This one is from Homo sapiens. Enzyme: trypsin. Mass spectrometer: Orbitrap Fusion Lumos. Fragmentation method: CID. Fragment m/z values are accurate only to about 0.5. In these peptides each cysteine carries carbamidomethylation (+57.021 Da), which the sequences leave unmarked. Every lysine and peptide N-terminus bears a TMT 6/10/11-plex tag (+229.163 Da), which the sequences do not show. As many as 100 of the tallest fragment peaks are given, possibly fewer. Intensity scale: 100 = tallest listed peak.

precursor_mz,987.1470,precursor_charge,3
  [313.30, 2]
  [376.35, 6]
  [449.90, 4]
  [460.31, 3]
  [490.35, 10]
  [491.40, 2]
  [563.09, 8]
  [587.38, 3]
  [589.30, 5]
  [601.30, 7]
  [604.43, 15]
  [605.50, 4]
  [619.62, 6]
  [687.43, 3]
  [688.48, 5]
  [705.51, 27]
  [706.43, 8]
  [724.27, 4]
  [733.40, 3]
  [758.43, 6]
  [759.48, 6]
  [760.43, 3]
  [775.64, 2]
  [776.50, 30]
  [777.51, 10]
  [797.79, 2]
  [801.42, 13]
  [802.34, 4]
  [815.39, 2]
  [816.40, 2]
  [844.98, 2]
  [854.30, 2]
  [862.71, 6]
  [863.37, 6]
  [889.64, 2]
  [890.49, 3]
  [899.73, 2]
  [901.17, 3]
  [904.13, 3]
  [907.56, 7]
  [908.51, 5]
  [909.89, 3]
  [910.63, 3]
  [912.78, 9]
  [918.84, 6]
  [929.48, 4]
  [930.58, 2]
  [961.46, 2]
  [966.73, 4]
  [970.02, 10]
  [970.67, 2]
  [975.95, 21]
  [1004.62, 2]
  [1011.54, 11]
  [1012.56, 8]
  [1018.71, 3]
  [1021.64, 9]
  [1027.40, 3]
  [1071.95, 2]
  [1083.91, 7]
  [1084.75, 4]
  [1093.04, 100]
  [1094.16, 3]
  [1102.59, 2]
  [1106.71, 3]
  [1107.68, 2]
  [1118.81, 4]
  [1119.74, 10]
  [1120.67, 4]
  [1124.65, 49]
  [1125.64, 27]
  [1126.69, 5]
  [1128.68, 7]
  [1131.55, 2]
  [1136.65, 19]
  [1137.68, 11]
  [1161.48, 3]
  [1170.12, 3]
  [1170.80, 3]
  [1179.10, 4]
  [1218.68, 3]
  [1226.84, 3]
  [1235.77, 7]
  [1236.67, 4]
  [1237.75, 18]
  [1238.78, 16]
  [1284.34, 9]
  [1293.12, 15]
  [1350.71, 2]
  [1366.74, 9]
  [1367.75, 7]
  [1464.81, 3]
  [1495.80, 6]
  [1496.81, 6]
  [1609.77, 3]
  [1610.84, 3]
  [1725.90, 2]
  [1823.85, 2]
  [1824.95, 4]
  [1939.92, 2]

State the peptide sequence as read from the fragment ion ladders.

The precursor ion (m/z 987.1470, charge 3+) has a neutral mass of 2958.419 Da.

y-ion ladder, read starting at the C-terminus, from H2O plus a proton (19.018):
y1 376.35: +357.33 = K(+229.16)
y2 490.35: +114.00 = N
y3 604.43: +114.08 = N
y4 705.51: +101.08 = T
y5 776.50: +70.99 = A
y6 907.56: +131.06 = M
y7 1021.64: +114.08 = N
y8 1136.65: +115.01 = D
y10 1350.71: +214.06 = tentatively D + V, or L/I + T, order unknown
y11 1464.81: +114.10 = N
Step from the final y ion to the whole peptide (MH+): 1494.62 = residues left unassigned

b series, read from the N-terminus, starting from a proton (1.007):
b2 460.31: +459.30 = tentatively D + D, or E + T, or M + V, after taking off the terminal +229.16, order unknown
b3 589.30: +128.99 = E
b5 801.42: +212.12 = tentatively D + P, or L/I + V, order unknown
b7 1011.54: +210.12 = tentatively L/I + P, order unknown
b8 1124.65: +113.11 = L/I
b9 1237.75: +113.10 = L/I
b10 1366.74: +128.99 = E
b11 1495.80: +129.06 = E
b12 1609.77: +113.97 = N
b14 1823.85: +214.08 = tentatively D + V, or L/I + T, order unknown

From these steps alone: <459.30>E<212.12><210.12>LLEEN<214.08>DNMATNNK. Any L could be I.

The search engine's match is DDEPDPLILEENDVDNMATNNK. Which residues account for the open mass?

- [+229.1629]-DD: calculated 459.217, observed 459.30
- PD: calculated 212.080, observed 212.12
- PL: calculated 210.137, observed 210.12
- DV: calculated 214.095, observed 214.08
Peptide mass: 2958.417 Da (calculated).

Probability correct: 0.99
What each peak is: 1124.65: b8, 776.50: y5, 1125.64: b8 13C, 705.51: y4, 1136.65: y8, 1237.75: b9, 1238.78: b9 13C, 604.43: y3, 801.42: b5, 1011.54: b7, 490.35: y2, 970.02: b15++, 777.51: y5 13C, 1366.74: b10, 912.78: b14++, 1021.64: y7, 706.43: y4 13C, 563.09: b8++, 1012.56: b7 13C, 1367.75: b10 13C, 907.56: y6, 759.48: y5-NH3, 1495.80: b11, 376.35: y1, 1496.81: b11 13C, 589.30: b3, 908.51: y6 13C, 688.48: y4-NH3, 802.34: b5 13C, 605.50: y3 13C, 1218.68: y9-NH3, 460.31: b2, 1610.84: b12 13C, 1106.71: b8-H2O, 687.43: y4-H2O, 1609.77: b12, 760.43: y5-NH3 13C, 587.38: y3-NH3, 890.49: y6-NH3, 1464.81: y11, 1004.62: y7-NH3, 1350.71: y10, 1823.85: b14, 889.64: y6-H2O, 491.40: y2 13C, 1107.68: b8-H2O 13C